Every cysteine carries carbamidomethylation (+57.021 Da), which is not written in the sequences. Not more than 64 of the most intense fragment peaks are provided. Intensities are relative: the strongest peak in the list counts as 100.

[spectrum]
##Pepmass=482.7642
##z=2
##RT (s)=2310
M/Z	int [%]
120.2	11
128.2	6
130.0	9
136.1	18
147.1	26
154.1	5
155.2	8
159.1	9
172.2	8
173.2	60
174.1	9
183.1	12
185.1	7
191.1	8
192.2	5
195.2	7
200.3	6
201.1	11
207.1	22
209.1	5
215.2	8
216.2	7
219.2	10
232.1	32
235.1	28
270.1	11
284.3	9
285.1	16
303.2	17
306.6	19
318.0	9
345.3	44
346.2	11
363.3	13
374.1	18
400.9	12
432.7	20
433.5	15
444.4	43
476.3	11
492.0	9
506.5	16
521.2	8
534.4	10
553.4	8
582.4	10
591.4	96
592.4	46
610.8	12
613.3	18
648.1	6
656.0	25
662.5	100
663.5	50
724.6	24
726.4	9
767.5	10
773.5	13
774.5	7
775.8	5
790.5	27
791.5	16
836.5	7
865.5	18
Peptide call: SSQAFVLGR (99%)
Molecular formula: C42H69N13O13 | Theoretical neutral mass: 963.5138 Da | Mass error: +0.1 ppm | Explained intensity: 48% | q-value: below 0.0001 | Measured neutral mass: 963.514 Da | Order taken from the database: S1-Q3, G8-R9
What each peak is:
- 662.5: y6
- 591.4: y5
- 663.5: y6 13C
- 592.4: y5 13C
- 345.3: y3
- 444.4: y4
- 232.1: y2
- 790.5: y7 or b8
- 147.1: a2
- 374.1: b4
- 303.2: b3
- 285.1: b3-H2O
- 773.5: y7-NH3 or b8-NH3
- 120.2: F immonium
- 215.2: y2-NH3
- 521.2: b5

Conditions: This sample is of Mycolicibacterium smegmatis origin. Sample conditions: material: whole cells; medium: Middlebrook 7H9; time: mid-exponential phase (OD600 0.8); genotype: wild type. Peptides were generated by digestion with trypsin. Instrument: Orbitrap Fusion. Fragment tolerance: 0.5 m/z.